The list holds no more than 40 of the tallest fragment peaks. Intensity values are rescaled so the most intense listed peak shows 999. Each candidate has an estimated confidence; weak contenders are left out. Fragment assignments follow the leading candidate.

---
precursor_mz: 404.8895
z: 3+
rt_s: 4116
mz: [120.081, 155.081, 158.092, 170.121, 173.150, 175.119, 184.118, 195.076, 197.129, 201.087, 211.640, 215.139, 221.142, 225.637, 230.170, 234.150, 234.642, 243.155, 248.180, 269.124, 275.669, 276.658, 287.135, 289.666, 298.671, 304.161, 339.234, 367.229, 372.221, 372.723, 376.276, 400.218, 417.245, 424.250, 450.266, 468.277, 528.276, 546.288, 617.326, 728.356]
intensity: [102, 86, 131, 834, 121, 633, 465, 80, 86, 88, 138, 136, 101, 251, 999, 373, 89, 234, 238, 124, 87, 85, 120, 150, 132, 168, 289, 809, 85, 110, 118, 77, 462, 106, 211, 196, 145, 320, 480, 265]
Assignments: 230.17: intact tag, 367.23: b1, 175.12: y1, 617.33: y5, 184.12: b1++, 417.25: y3, 546.29: y4, 339.23: a1, 728.36: y6-NH3, 225.64: b2-H2O++, 450.27: b2-H2O, 468.28: b2, 304.16: y2, 289.67: b3-H2O++, 528.28: y4-H2O, 298.67: b3++, 158.09: y1-NH3, 287.14: y2-NH3, 234.64: b2++, 201.09: internal AE, 400.22: y3-NH3
Rank 1: (tmt)-HTQAELQ(deam)R - 99%
Modifications: a TMT 6/10/11-plex tag on the N-terminus and deamidation on Q7 | Formula: C48[13C]4H86N15[15N]O17 | Calculated mass: 1211.6461 Da | Precursor mass error: +0.4 ppm | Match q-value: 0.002 | Source protein: Laminin subunit beta-2 (LAMB2, P55268) | Neutral mass: 1211.647 Da

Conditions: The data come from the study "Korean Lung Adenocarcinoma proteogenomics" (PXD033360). The sample originates from Homo sapiens. The protein sample was treated with trypsin for digestion. MS2 spectra: HCD, acquired on Q Exactive.